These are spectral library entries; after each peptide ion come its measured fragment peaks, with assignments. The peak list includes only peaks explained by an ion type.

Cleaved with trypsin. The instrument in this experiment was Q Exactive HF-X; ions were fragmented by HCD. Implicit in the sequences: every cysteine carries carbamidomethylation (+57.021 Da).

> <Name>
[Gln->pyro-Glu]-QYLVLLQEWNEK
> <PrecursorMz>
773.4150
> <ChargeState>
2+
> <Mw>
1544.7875
136.078 14 = immonium Y
388.191 100 = b_3
390.204 18 = y_3
459.264 37 = a_4
487.260 97 = b_4
576.286 29 = y_4
705.333 22 = y_5
833.391 32 = y_6
946.478 57 = y_7
1059.558 54 = y_8
Chance of being right: 0.99

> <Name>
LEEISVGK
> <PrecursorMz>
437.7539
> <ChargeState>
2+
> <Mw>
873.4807
102.057 9 = immonium E
129.104 18 = y_1-H2O
130.088 14 = y_1-NH3
147.115 18 = y_1
173.131 54 = internal-IS-CO
186.126 8 = y_2-H2O
187.111 4 = y_2-NH3
201.126 10 = internal-IS
204.137 37 = y_2
215.142 100 = a_2
243.137 53 = b_2
259.096 5 = internal-EE
303.207 22 = y_3
312.160 11 = internal-EIS-H2O
330.170 5 = internal-EIS
372.179 11 = b_3
390.240 38 = y_4
503.326 22 = y_5
614.361 14 = y_6-H2O
632.370 77 = y_6
743.404 11 = y_7-H2O
761.413 49 = y_7
Chance of being right: 0.99

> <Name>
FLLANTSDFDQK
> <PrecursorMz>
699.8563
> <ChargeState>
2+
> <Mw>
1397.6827
101.073 5 = immonium Q
120.083 77 = immonium F
129.104 10 = y_1-H2O
130.088 5 = y_1-NH3
147.115 14 = y_1
157.136 11 = internal-LA-CO
185.131 11 = internal-LA
199.183 6 = internal-LL-CO
216.101 6 = internal-NT
227.178 5 = internal-LL
233.168 100 = a_2
257.165 7 = y_2-H2O
258.148 13 = y_2-NH3
261.163 90 = b_2
275.175 16 = y_2
299.177 4 = internal-LAN
350.139 5 = internal-SDF
374.248 18 = b_3
390.204 11 = y_3
468.714 4 = y_8-H2O 2+
520.249 4 = y_4-NH3
537.275 13 = y_4
652.302 7 = y_5
739.336 17 = y_6
822.378 4 = y_7-H2O
840.385 16 = y_7
936.415 4 = y_8-H2O
937.401 7 = y_8-NH3
954.429 32 = y_8
1025.467 42 = y_9
1121.530 5 = y_10-NH3
1138.553 34 = y_10
Chance of being right: 0.99

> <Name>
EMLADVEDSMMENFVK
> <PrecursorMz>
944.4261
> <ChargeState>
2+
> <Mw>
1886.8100
129.104 8 = y_1-H2O
130.088 8 = y_1-NH3
147.115 21 = y_1
185.131 9 = internal-LA
201.126 17 = internal-VE-CO
229.121 27 = internal-VE
233.099 52 = a_2
243.083 11 = b_2-H2O
246.184 19 = y_2
261.094 100 = b_2
300.159 55 = internal-LAD
356.168 59 = b_3-H2O
374.179 35 = b_3
393.255 9 = y_3
427.207 18 = b_4-H2O
445.218 8 = b_4
507.300 23 = y_4
542.234 29 = b_5-H2O
560.245 14 = b_5
636.342 15 = y_5
767.385 19 = y_6
898.429 10 = y_7
985.464 25 = y_8
1100.487 33 = y_9
1211.527 9 = y_10-H2O
1229.534 62 = y_10
1328.602 26 = y_11
1443.628 32 = y_12
1514.672 28 = y_13
Chance of being right: 0.99